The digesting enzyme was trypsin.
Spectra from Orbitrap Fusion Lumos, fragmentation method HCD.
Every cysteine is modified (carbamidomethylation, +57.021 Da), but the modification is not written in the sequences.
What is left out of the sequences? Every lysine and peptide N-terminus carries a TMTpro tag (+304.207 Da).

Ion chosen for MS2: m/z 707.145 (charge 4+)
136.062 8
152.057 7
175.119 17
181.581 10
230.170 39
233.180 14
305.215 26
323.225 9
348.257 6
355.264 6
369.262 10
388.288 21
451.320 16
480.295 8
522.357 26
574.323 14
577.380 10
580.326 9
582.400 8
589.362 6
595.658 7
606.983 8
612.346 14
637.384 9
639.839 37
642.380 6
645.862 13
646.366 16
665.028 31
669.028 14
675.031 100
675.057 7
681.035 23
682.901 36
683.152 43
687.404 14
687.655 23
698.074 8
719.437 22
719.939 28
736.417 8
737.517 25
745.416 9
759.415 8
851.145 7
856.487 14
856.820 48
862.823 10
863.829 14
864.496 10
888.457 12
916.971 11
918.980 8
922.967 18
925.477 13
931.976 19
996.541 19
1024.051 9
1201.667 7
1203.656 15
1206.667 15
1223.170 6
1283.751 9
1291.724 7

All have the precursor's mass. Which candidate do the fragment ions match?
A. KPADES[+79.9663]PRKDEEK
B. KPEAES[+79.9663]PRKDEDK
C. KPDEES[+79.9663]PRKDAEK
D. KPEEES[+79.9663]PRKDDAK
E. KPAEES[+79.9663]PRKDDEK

Select D (KPEEES[+79.9663]PRKDDAK).

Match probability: 0.99
Marked peaks: y7++ 13C (719.939), cleaved tag (305.215), y2 (522.357), b1 (737.517), y7++ (719.437), y10++ (931.976), y10-H2O++ (922.967), b6-H3PO4++ 13C (646.366), y1 (451.320), b6-H3PO4++ (645.862), b1++ (369.262), y3 (637.384)